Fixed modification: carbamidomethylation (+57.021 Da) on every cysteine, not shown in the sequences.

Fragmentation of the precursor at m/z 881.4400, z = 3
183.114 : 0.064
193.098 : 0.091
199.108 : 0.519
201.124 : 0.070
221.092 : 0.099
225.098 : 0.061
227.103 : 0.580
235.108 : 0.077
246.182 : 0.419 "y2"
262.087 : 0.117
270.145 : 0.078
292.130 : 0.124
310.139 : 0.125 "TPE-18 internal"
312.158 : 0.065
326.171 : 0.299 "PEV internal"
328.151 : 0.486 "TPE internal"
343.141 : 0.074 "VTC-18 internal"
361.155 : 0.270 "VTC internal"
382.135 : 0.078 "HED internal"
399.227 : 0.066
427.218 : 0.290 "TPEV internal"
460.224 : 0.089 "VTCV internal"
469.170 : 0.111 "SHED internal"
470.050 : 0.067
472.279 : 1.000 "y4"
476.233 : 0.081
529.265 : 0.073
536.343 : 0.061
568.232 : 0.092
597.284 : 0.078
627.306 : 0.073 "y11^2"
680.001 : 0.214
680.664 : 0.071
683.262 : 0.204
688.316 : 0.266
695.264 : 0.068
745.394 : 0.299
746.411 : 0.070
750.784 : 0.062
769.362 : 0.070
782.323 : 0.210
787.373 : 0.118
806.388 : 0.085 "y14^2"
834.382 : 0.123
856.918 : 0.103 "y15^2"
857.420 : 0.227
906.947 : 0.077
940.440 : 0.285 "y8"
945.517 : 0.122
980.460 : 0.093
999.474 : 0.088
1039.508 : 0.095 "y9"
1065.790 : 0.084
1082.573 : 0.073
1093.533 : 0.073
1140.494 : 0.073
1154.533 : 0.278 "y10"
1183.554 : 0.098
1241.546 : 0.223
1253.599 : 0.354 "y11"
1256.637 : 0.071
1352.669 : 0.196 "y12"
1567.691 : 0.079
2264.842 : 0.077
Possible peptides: {"M[+15.9949]ISRTPEVTCVVVDVSHEDPEVK": "90%"}
Chemical formula: C111H184N30O40S2
Calculated monoisotopic mass: 2641.2728 Da
Precursor neutral mass: 2641.298 Da
Residues the ladder does not order: M1-V8, C10-V11, S16-D19, P20-E21, V22-K23

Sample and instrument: Sample origin: Homo sapiens. Sample details: material: lymph node metastasis tissue; clinical group: metastatic melanoma; extract: tryptic peptides, SCX fractionated; method: nano-LC C18, Q Exactive top10 DDA; fraction: SCX fraction 60 mM KCl. Fragmentation by HCD.